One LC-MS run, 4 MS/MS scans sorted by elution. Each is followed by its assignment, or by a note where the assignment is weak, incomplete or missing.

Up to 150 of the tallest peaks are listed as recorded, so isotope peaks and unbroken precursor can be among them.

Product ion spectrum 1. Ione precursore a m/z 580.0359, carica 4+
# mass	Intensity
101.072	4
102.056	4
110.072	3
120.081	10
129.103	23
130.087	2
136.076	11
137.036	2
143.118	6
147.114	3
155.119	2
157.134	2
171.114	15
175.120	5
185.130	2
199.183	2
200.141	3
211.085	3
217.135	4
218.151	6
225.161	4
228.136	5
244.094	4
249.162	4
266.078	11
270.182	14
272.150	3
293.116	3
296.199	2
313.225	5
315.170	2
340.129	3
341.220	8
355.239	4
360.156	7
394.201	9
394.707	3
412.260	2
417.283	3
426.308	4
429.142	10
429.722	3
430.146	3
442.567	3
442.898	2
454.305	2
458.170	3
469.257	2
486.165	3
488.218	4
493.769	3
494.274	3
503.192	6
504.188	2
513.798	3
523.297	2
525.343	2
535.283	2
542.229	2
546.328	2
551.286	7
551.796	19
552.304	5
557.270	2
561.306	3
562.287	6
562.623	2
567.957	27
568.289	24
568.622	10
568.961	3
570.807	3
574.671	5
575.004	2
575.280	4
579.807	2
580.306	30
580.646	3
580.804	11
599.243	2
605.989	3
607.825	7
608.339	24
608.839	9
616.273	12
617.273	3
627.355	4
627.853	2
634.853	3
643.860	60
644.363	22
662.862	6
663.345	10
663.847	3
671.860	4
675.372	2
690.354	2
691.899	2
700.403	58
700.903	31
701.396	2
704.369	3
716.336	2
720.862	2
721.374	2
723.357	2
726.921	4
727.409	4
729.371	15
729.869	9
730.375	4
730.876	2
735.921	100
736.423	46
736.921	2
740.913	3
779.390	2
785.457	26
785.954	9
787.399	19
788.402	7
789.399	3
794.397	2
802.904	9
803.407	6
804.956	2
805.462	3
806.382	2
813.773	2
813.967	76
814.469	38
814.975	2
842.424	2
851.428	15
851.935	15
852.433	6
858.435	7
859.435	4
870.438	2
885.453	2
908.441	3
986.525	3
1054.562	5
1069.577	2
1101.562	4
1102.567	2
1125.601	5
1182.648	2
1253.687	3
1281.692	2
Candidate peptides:
  GNGE(-18.01)YIPFDQIDKAPEEKER [0.75]
Matched peaks: 101.07 Imm-Q, 102.06 Imm-E, 120.08 Imm-F, 136.08 Imm-Y, 175.12 y1, 211.09 b3-H2O, 272.15 y4-H2O++, 315.17 internal DKA, 340.13 b4, 360.16 internal PFD, 394.20 y6++, 394.71 y6++ 13C, 429.72 y7++, 486.17 b5-NH3, 488.22 internal PFDQ, 493.77 y8++, 494.27 y8++ 13C, 503.19 b5, 551.29 y9++, 561.31 y4, 567.96 y14+++, 568.29 y14+++ 13C, 568.62 y14+++ 13C2, 568.96 y14+++ 13C3, 599.24 b6-NH3, 607.83 y10++, 616.27 b6, 617.27 b6 13C, 663.35 y11-NH3++, 663.85 y11-NH3++ 13C, 671.86 y11++, 690.35 y5, 720.86 y12-NH3++, 729.37 y12++, 729.87 y12++ 13C, 730.38 y12++ 13C2, 730.88 y12++ 13C3, 787.40 y6, 788.40 y6 13C, 789.40 y6 13C2, 794.40 y13-NH3++, 802.90 y13++, 803.41 y13++ 13C, 842.42 y14-H2O++, 851.43 y14++, 851.94 y14++ 13C, 852.43 y14++ 13C2, 858.44 y7, 859.44 y7 13C, 986.53 y8, 1101.56 y9, 1102.57 y9 13C

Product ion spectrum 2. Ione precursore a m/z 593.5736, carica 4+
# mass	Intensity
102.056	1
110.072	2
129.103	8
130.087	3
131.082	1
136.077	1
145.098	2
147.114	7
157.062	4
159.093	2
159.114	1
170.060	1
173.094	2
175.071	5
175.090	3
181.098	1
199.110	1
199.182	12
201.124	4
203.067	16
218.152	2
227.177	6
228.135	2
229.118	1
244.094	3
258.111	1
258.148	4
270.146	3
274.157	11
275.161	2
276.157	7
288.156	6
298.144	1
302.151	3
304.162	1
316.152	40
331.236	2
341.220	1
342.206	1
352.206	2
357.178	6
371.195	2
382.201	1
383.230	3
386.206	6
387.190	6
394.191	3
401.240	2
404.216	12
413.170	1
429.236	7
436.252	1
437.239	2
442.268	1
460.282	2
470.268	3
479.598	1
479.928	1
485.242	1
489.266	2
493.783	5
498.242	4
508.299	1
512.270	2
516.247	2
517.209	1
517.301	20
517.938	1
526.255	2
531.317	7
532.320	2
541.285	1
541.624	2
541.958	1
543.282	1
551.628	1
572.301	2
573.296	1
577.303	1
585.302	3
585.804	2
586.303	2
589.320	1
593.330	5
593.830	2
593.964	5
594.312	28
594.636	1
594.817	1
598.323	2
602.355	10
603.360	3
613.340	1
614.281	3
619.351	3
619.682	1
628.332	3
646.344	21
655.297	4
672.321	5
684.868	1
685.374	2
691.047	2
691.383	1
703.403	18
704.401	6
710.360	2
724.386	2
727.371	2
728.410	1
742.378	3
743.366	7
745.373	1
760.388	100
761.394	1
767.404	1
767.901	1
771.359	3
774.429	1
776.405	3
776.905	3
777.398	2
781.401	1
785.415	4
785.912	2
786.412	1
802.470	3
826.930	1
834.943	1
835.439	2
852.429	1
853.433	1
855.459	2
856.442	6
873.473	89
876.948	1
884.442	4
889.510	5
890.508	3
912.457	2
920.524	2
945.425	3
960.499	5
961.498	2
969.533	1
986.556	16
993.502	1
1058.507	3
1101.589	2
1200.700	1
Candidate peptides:
  W(+15.99)VVDHKDFKPTLSVTAAELAK [0.75]
Matched peaks: 102.06 Imm-E, 110.07 Imm-H, 129.10 y1-H2O, 130.09 y1-NH3, 147.11 y1, 159.09 Imm-W, 175.09 a1, 201.12 y2-NH3, 218.15 y2, 274.16 a2, 275.16 a2 13C, 302.15 b2, 331.24 y3, 352.21 y7++, 382.20 b6-H2O++, 436.25 y9-H2O++, 442.27 y4-H2O, 460.28 y4, 498.24 b4-H2O, 516.25 b4, 531.32 y5, 532.32 y5 13C, 577.30 b9-H2O++, 589.32 parent-NH3++++, 602.36 y6, 603.36 y6 13C, 619.35 y17+++, 619.68 y17+++ 13C, 703.40 y7, 704.40 y7 13C, 776.41 b13-H2O++, 776.91 b13-NH3++, 781.40 b6, 785.42 b13++, 785.91 b13++ 13C, 786.41 b13++ 13C2, 802.47 y8, 834.94 b14++, 835.44 b14++ 13C, 876.95 b15-NH3++, 889.51 y9, 890.51 y9 13C, 1200.70 y12

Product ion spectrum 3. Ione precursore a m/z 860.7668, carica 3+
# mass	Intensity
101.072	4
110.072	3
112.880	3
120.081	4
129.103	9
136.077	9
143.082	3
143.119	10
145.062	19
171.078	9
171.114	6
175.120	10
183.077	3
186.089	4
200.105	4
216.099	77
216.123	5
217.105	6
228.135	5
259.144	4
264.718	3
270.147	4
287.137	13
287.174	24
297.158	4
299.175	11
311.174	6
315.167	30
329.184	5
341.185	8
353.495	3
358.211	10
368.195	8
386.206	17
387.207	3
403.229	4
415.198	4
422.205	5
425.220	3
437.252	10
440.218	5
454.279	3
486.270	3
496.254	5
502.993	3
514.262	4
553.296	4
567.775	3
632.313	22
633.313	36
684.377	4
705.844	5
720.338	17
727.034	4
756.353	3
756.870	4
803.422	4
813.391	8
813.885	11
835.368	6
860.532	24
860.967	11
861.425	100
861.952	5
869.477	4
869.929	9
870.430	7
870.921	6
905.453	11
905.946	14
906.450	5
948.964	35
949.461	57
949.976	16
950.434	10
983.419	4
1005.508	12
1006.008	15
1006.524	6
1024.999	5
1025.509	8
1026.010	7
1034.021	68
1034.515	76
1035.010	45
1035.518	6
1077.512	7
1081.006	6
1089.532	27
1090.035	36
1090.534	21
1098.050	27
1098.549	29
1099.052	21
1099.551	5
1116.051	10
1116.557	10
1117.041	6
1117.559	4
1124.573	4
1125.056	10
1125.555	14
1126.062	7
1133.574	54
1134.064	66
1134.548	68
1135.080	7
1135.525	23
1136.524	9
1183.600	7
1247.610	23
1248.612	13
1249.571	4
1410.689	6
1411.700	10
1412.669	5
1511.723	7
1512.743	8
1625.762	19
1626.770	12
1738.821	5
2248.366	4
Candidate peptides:
  SGAVAQGLSAINTYLGKNDAD(-18.01)DYVR [0.45]
  SGAVAQGLSAINTYLGKNDADD(-18.01)YVR [0.45]
Protein match: Adenylyl-sulfate reductase subunit alpha (aprA, A0A4P6HRV0)
Matched peaks (first sequence): 101.07 Imm-Q, 136.08 Imm-Y, 143.12 internal AV-CO, 145.06 b2, 171.11 internal AV, 175.12 y1, 186.09 internal QG, 200.11 internal AQ, 216.10 b3, 217.11 b3 13C, 228.14 internal IN, 287.17 a4, 297.16 b4-H2O, 299.18 internal VAQ, 311.17 internal INT-H2O, 315.17 b4, 329.18 internal INT, 358.21 a5, 368.20 b5-H2O, 386.21 b5, 387.21 b5 13C, 415.20 internal GKND, 437.25 y3, 486.27 a6, 496.25 b6-H2O, 514.26 b6, 567.78 y10++, 684.38 b8, 705.84 y12++, 720.34 y6, 756.35 y13++, 813.39 y14++, 835.37 y7, 869.93 y15++, 870.43 y15++ 13C, 905.45 y16++, 948.96 y17++, 949.46 y17++ 13C, 1005.51 y18++, 1006.01 y18++ 13C, 1025.00 y19-H2O++, 1025.51 y19-NH3++, 1026.01 y19-NH3++ 13C, 1034.02 y19++, 1034.52 y19++ 13C, 1035.01 y19++ 13C2, 1035.52 y19++ 13C3, 1077.51 y9, 1089.53 y20-NH3++, 1090.04 y20-NH3++ 13C, 1090.53 y20-NH3++ 13C2, 1098.05 y20++, 1098.55 y20++ 13C, 1099.05 y20++ 13C2, 1099.55 y20++ 13C3, 1124.57 y21-H2O++, 1125.06 y21-NH3++, 1125.56 y21-NH3++ 13C, 1126.06 y21-NH3++ 13C2, 1133.57 y21++, 1134.55 y10, 1247.61 y11, 1248.61 y11 13C, 1410.69 y12, 1411.70 y12 13C, 1511.72 y13, 1625.76 y14, 1626.77 y14 13C, 1738.82 y15

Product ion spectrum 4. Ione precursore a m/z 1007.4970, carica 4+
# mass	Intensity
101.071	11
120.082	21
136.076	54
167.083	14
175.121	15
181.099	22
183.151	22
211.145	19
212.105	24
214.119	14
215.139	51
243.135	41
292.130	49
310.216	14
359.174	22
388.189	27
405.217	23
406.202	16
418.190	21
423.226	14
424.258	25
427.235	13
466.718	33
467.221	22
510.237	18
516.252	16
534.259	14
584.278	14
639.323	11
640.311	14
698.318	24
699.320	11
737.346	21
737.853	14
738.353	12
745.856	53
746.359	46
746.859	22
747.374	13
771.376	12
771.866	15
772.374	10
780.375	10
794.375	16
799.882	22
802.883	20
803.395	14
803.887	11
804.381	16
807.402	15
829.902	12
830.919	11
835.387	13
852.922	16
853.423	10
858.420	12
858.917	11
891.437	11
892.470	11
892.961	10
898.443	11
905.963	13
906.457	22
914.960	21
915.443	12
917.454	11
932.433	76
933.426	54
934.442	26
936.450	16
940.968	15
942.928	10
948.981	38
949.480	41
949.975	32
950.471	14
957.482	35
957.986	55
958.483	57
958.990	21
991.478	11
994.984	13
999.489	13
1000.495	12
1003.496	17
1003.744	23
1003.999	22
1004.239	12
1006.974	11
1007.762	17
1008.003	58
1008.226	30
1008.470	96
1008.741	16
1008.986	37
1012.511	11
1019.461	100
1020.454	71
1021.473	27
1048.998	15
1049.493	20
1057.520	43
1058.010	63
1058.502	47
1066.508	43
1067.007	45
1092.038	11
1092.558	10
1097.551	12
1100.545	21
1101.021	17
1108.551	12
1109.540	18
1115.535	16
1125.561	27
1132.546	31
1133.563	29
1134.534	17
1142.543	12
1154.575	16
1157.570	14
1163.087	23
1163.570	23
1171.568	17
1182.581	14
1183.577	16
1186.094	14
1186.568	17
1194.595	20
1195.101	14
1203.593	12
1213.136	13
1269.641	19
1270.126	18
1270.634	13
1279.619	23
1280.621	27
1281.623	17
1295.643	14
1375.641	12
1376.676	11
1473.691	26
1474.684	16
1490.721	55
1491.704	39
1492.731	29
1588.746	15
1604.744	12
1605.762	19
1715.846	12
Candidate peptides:
  EIYQPWHTFKDNVGIST(-18.01)DPIVNPNFISPHNFMMR [0.35]
  EIYQPWHTFKDNVGISTD(-18.01)PIVNPNFISPHNFMMR [0.30]
  EIYQPWHTFKDNVGIS(-18.01)TDPIVNPNFISPHNFMMR [0.25]
Protein match: Adenylyl-sulfate reductase subunit alpha (aprA, A0A4P6HRV0)
Matched peaks (first sequence): 101.07 Imm-Q, 120.08 Imm-F, 136.08 Imm-Y, 175.12 y1, 183.15 internal PI-CO, 211.15 internal PI, 212.11 internal NP, 214.12 internal NV, 215.14 a2, 243.14 b2, 292.13 internal YQ, 310.22 internal PIV, 359.17 internal PNF, 388.19 b3-H2O, 405.22 internal IYQ, 406.20 b3, 418.19 y6++, 424.26 internal PIVN, 466.72 y7++, 467.22 y7++ 13C, 510.24 y8++, 516.25 b4-H2O, 534.26 b4, 584.28 y4, 639.32 b16+++, 640.31 y10++, 698.32 y5, 699.32 y5 13C, 737.35 y12-NH3++, 737.85 y12-NH3++ 13C, 738.35 y12-NH3++ 13C2, 745.86 y12++, 746.36 y12++ 13C, 746.86 y12++ 13C2, 771.38 y20+++, 771.87 b12-NH3++, 772.37 b12-NH3++ 13C, 780.38 b12++, 794.38 y13-NH3++, 802.88 y13++, 829.90 b13++, 835.39 y6, 858.42 b14++, 858.92 b14++ 13C, 905.96 b15-H2O++, 906.46 b15-NH3++, 914.96 b15++, 932.43 y7, 936.45 b7-H2O, 948.98 y16-NH3++, 949.48 y16-NH3++ 13C, 949.98 y16-NH3++ 13C2, 950.47 y16-NH3++ 13C3, 957.48 y16++, 957.99 y16++ 13C, 958.48 y16++ 13C2, 958.99 y16++ 13C3, 991.48 y26+++, 1003.50 b26+++, 1019.46 y8, 1049.00 b18-NH3++, 1049.49 b18-NH3++ 13C, 1057.52 b18++, 1115.54 y9-NH3, 1132.55 y9, 1203.59 b21-NH3++, 1279.62 y10, 1280.62 y10 13C, 1281.62 y10 13C2, 1375.64 y11-H2O, 1473.69 y12-NH3, 1474.68 y12-NH3 13C, 1490.72 y12, 1604.74 y13, 1605.76 y28++, 1715.85 b14

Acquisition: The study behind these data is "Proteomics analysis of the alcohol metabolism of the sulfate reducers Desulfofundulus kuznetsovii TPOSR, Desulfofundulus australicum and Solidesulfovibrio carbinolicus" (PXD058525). Sample details: material: cells; genotype: wild type; treatment: electron donor: ethanol; dose: 20 mM; medium: sulfate basal medium with cobalt and vitamin B12; time: mid-exponential phase. The peptides result from digestion with trypsin. MS/MS on Orbitrap Exploris 480, fragmentation by HCD.